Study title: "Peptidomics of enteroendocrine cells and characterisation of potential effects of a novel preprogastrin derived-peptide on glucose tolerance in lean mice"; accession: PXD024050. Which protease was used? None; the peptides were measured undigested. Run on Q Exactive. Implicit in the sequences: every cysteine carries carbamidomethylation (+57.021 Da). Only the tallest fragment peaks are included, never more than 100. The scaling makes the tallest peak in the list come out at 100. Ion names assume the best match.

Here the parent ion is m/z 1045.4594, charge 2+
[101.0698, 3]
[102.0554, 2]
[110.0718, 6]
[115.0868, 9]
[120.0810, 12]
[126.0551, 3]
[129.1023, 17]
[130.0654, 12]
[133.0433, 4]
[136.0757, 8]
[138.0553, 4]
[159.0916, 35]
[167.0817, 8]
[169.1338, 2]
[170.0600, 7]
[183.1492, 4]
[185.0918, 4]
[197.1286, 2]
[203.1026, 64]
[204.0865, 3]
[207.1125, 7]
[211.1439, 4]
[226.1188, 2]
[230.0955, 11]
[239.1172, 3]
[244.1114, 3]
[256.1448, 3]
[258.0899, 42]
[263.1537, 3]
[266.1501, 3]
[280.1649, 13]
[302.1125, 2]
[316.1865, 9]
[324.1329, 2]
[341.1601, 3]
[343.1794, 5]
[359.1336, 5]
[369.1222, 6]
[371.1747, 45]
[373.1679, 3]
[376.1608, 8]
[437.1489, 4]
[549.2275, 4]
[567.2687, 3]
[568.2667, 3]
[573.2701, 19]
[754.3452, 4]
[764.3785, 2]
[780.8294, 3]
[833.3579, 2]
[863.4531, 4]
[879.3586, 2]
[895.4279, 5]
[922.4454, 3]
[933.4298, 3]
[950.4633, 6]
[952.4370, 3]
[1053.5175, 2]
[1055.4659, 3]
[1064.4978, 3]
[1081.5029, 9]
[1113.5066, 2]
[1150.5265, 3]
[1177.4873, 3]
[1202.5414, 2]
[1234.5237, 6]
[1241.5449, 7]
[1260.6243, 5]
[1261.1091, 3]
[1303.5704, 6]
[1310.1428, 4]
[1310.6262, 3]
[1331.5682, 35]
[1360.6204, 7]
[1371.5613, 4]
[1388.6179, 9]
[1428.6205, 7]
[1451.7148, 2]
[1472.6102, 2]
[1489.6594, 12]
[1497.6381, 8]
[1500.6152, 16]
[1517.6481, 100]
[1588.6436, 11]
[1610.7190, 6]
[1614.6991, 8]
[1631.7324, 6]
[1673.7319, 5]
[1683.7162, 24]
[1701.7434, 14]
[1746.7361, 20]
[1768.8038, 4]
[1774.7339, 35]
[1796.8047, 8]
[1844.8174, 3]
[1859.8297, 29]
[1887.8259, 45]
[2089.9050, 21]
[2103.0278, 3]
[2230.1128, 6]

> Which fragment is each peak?
y2 at 203.1026 | y3 at 316.1865 | y5 at 573.2701 | b3 at 341.1601 | b6 at 754.3452 | b8 at 950.4633 | b9 at 1081.5029 | b10 at 1241.5449 | b11 at 1388.6179 | b12 at 1517.6481 | b13 at 1614.6991 | b14 at 1774.7339 | b15 at 1887.8259 | y2-H2O at 185.0918 | b8-NH3 at 933.4298 | b12-NH3 at 1500.6152 | b14-NH3^2 at 879.3586 | a2 at 256.1448 | a9 at 1053.5175 | a12 at 1489.6594 | a14 at 1746.7361 | a15 at 1859.8297 | precursor at 2089.9050 | internal PV-CO at 169.1338 | internal LP-CO at 183.1492 | internal PV at 197.1286 | internal LP at 211.1439 | internal PC-CO at 230.0955 | internal PC at 258.0899 | internal PCL at 371.1747 | internal CFE at 437.1489 | internal PGPCR at 568.2667 | E immonium at 102.0554 | F immonium at 120.0810 | C(cam) immonium at 133.0433 | W immonium at 159.0916

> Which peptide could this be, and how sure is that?
  WPGPCRPVMCFEPCLPS, 98%

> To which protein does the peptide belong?
Small proline-rich protein 2A1 (Sprr2a1, Q9CQK8), residues 32 to 48.

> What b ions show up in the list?
b3, b6, b8, b9, b10, b11, b12, b13, b14 and b15.

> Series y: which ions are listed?
y2, y3 and y5.